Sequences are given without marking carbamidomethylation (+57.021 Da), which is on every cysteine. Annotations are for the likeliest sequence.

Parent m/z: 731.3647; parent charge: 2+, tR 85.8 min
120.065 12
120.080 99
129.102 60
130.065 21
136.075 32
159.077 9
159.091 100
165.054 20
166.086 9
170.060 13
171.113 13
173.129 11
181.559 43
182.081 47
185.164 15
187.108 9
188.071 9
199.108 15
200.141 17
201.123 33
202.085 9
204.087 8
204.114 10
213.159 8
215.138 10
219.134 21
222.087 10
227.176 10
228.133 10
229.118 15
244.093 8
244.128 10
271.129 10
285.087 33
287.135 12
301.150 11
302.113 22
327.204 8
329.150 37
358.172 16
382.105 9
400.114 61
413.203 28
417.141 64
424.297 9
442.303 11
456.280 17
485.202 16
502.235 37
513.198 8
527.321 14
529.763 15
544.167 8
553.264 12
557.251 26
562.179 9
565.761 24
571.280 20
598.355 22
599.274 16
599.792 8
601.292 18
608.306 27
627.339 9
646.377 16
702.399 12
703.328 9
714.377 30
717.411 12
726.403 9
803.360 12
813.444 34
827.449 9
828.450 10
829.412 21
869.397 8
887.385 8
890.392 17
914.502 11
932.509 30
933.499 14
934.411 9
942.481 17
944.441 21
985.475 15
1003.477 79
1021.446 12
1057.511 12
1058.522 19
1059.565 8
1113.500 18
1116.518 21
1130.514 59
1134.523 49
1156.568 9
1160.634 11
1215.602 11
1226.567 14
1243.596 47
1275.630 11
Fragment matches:
| m/z | ion |
|---|---|
| 120.065 | y1 |
| 159.091 | immonium W |
| 201.123 | y2-H2O |
| 219.134 | y2 |
| 287.135 | int SQA |
| 302.113 | b2 |
| 358.172 | int SQAA |
| 417.141 | b3 |
| 456.280 | int KDLV |
| 557.251 | b10-NH3++ |
| 565.761 | b10++ |
| 646.377 | y6 |
| 717.411 | y7 |
| 827.449 | y8-H2O |
| 828.450 | y8-NH3 |
| 887.385 | b8 |
| 914.502 | y9-H2O |
| 932.509 | y9 |
| 1113.500 | b10-NH3 |
| 1130.514 | b10 |
| 1160.634 | y11 |
| 1215.602 | a11 |
| 1226.567 | b11-NH3 |
| 1243.596 | b11 |
| 1275.630 | y12 |
Peptide matches:
1. WDDISQAAKDLVT: high
Molecular formula: C64H100N16O23 | Source protein: CaM kinase-like vesicle-associated protein (CAMKV, Q8NCB2) | Residues: 252-264 | Species: Homo sapiens | Precursor neutral mass: 1460.715 Da

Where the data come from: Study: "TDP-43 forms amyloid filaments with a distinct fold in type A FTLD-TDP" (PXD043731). Species of origin: Homo sapiens. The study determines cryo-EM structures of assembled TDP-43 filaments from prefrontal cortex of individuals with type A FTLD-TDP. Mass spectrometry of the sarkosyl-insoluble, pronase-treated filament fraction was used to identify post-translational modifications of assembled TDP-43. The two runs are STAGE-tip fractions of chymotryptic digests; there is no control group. For digestion, chymotrypsin was used. The peptide ions were fragmented by HCD; the mass spectrometer was Orbitrap Eclipse.